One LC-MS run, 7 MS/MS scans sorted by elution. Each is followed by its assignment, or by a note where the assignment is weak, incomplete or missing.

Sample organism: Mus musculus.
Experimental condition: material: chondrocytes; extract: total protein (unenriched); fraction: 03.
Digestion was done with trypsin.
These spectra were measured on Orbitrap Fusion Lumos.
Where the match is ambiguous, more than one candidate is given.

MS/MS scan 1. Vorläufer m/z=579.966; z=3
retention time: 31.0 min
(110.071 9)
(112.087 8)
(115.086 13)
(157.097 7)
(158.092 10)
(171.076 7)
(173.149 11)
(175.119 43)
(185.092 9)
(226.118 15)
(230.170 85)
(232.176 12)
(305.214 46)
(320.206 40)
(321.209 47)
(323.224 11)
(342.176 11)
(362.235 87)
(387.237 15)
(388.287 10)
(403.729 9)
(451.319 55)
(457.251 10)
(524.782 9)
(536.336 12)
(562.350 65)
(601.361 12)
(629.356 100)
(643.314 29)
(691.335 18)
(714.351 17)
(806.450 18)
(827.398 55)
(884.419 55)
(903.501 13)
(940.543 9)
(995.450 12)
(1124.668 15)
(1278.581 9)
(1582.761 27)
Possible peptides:
* [+304.2071]-GPP[+15.9949]GPQGP[+15.9949]AGEQGPR (prob. 0.70)
Matched peaks: 112.087 imm. R-NH3, 157.097 internal P[+15.9949]A-CO, 158.092 y1-NH3, 171.076 internal P[+15.9949]G, 175.119 y1, 185.092 internal P[+15.9949]A, 226.118 internal PQ, 305.214 whole tag, 362.235 b1, 457.251 y4, 601.361 a4, 629.356 b4, 643.314 y6, 714.351 y7, 827.398 y8, 884.419 y9, 995.450 y10-NH3

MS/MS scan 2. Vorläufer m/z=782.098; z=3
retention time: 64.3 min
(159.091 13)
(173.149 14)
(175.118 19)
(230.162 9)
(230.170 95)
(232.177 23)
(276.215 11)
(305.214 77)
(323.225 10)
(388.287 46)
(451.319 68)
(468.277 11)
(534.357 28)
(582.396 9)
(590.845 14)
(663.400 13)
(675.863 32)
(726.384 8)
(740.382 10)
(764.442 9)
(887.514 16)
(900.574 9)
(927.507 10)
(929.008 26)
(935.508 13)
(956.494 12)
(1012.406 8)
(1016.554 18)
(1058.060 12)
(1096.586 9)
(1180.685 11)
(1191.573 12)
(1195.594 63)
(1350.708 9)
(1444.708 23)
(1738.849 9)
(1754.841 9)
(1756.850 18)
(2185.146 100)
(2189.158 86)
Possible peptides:
* [+304.2071]-YK[+304.2071]PESDELTAEK[+304.2071] with a sodium ion in place of a proton (+21.982 Da) (unlocalised) (prob. 0.40)
Matched peaks: 305.214 whole tag, 451.319 y1, 468.277 b1, 675.863 b6^2+, 740.382 b7^2+, 900.574 b2, 1350.708 b6, 1444.708 y10

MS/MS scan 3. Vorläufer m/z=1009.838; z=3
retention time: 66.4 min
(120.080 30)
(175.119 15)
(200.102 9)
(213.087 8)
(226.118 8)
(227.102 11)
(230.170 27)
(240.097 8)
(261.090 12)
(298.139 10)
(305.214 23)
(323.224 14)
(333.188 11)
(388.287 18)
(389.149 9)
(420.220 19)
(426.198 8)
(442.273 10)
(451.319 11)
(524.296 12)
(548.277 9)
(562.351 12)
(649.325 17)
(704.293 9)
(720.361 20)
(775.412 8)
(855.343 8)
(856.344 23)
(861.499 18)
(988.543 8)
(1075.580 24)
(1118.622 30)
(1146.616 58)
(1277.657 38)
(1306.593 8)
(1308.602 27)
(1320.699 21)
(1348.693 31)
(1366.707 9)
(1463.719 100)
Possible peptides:
* [+304.2071]-RLNEGNSAMAN[+0.9840]GIEK[+304.2071]EPEAQEM (prob. 0.85)
Modifications: a TMTpro tag on the N-terminus, deamidation on N11 and a TMTpro tag on K15
Elemental formula: C113[13C]14H209N31[15N]4O45S2
Monoisotopic mass: 3026.4934 Da
Matched peaks: 261.090 y2-H2O, 298.139 internal PEA, 305.214 whole tag, 389.149 y3-H2O, 426.198 internal PEAQ, 704.293 y6, 988.543 b6, 1075.580 b7, 1118.622 a8, 1146.616 b8, 1277.657 b9, 1320.699 a10, 1348.693 b10, 1463.719 b11

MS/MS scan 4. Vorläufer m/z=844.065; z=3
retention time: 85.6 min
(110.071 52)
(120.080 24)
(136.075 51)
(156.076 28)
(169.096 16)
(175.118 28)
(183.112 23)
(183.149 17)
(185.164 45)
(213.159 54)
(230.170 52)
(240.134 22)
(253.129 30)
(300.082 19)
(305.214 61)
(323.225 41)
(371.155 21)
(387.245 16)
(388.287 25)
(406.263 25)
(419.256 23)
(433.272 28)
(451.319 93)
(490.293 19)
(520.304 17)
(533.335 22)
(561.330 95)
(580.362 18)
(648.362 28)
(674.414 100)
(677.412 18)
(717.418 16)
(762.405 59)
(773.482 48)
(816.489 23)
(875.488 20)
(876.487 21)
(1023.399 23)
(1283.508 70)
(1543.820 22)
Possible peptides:
* [+304.2071]-NTQNLLQMPYGC[+57.0215]GEQN[+0.9840]MAR (prob. 0.35)
* [+304.2071]-NTQNLLQMPYGC[+57.0215]GEQ[+0.9840]NMAR (prob. 0.15)
Matched peaks (first sequence): 136.075 imm. Y, 175.118 y1, 305.214 whole tag, 419.256 b1, 520.304 b2, 648.362 b3, 762.405 b4, 875.488 b5, 876.487 b5 iso1, 1023.399 y9, 1283.508 y11

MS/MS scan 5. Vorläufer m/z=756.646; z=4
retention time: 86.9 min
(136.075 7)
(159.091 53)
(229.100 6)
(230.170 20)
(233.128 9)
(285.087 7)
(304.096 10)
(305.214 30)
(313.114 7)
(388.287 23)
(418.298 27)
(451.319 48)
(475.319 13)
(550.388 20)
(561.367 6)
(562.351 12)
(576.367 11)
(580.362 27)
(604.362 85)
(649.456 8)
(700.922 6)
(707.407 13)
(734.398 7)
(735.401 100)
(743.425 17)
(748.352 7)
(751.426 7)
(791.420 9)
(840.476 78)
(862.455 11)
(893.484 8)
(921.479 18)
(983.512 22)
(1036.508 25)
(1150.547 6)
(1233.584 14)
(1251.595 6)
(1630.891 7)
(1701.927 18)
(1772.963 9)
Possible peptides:
* [+304.2071]-LGEMWN[+0.9840]NTAADDK[+304.2071]QPYEK[+304.2071] (prob. 0.95)
* [+304.2071]-LGEMWNN[+0.9840]TAADDK[+304.2071]QPYEK[+304.2071] (prob. 0.05)
These differ only in where the modification sits.
Modifications: a TMTpro tag on the N-terminus, deamidation on N6, a TMTpro tag on K13 and a TMTpro tag on K18
Elemental formula: C115[13C]21H210N26[15N]6O42S
Monoisotopic mass: 3022.5528 Da
Matched peaks (first sequence): 136.075 imm. Y, 159.091 imm. W, 305.214 whole tag, 418.298 b1, 451.319 y1, 475.319 b2, 561.367 internal K[+304.2071]Q, 562.351 y2-H2O, 576.367 a3, 580.362 y2, 604.362 b3, 700.922 y6^2+, 707.407 a4, 734.398 internal ADDK[+304.2071], 735.401 b4, 743.425 y3, 791.420 internal DDK[+304.2071]Q, 840.476 y4, 893.484 a5, 921.479 b5, 1036.508 b6, 1150.547 b7, 1233.584 b8-H2O, 1251.595 b8, 1630.891 y8, 1701.927 y9, 1772.963 y10

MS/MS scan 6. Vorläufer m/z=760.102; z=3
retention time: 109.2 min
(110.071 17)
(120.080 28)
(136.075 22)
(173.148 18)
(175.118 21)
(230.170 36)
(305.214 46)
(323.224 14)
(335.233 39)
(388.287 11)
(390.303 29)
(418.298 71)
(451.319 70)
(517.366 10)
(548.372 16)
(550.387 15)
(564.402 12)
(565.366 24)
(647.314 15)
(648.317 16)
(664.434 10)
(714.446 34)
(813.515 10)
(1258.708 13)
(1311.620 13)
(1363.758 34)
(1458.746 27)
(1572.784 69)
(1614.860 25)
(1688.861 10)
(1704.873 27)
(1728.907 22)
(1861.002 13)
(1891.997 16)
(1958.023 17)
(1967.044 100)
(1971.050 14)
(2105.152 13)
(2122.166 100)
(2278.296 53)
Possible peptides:
* [+304.2071]-IFVGGLSANTVVEDVK[+304.2071] with a sodium ion in place of a proton (+21.982 Da); the site is not settled (prob. 0.40)
Matched peaks: 120.080 imm. F, 305.214 whole tag, 390.303 a1, 418.298 b1, 451.319 y1, 550.387 y2, 565.366 b2, 664.434 b3, 1614.860 y13, 1728.907 b14, 1861.002 y15, 2278.296 precursor

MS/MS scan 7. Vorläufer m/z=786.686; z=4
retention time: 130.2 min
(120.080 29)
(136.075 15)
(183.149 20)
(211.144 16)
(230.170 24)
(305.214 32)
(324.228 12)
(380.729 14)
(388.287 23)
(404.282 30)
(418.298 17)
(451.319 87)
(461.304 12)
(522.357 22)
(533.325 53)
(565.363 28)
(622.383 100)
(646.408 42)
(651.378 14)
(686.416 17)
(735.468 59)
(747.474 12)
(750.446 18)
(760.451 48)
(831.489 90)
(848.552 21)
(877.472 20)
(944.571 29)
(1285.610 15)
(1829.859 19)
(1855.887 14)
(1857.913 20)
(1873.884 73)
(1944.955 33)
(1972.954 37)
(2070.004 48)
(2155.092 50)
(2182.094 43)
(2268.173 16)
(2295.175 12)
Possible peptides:
* [+304.2071]-VELNALMTDETISNVPILILGNK[+304.2071] plus a calcium ion in place of two protons (+37.947 Da), site not determined (prob. 0.90)
Matched peaks: 183.149 internal PI-CO, 211.144 internal PI, 305.214 whole tag, 324.228 internal PIL, 404.282 b1, 451.319 y1, 533.325 b2, 565.363 y2, 622.383 y3, 646.408 b3, 735.468 y4, 760.451 b4, 831.489 b5, 848.552 y5, 944.571 b6, 1855.887 b14-H2O, 1873.884 b14, 1944.955 a15, 1972.954 b15, 2070.004 b16